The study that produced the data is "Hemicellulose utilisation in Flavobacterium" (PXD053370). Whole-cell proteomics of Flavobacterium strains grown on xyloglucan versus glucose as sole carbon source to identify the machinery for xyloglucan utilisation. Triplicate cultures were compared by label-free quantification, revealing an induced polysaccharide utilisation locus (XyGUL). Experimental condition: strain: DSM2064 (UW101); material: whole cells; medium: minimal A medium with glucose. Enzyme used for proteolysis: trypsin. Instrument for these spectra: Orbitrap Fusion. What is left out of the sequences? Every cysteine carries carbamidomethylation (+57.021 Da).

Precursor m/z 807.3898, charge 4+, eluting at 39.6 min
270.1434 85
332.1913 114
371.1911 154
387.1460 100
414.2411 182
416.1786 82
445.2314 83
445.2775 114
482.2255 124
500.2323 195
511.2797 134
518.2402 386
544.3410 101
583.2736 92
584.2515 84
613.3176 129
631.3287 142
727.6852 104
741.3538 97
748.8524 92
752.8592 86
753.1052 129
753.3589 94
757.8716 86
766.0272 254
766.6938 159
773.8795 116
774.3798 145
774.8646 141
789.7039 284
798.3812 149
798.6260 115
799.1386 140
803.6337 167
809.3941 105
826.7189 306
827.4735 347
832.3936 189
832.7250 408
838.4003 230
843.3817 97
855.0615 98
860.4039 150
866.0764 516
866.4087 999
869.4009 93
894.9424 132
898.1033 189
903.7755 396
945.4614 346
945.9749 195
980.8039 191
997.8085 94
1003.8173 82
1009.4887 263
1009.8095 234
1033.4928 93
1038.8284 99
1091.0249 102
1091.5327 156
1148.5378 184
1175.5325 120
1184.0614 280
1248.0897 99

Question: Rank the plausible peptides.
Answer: LSSTELTQADYQTIEHQMEGHPWVIANK [confident]

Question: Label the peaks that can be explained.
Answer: 270.1434 b3-18; 332.1913 y3; 371.1911 b4-18; 414.2411 y7^2; 416.1786 int(TQAD); 445.2775 y4; 500.2323 b5-18; 511.2797 y9^2; 518.2402 b5; 544.3410 y5; 613.3176 b6-18; 631.3287 b6; 727.6852 y18^3; 766.0272 y19^3; 773.8795 y13^2; 774.3798 y13^2 isotope; 789.7039 y20^3; 827.4735 y7; 832.3936 y21^3; 832.7250 y21^3 isotope; 838.4003 y14^2; 866.0764 y22^3; 866.4087 y22^3 isotope; 894.9424 y15^2; 903.7755 y23^3; 945.4614 y16^2; 1009.4887 y17^2; 1091.0249 y18^2; 1091.5327 y18^2 isotope; 1148.5378 y19^2; 1175.5325 y20-17^2; 1184.0614 y20^2; 1248.0897 y21^2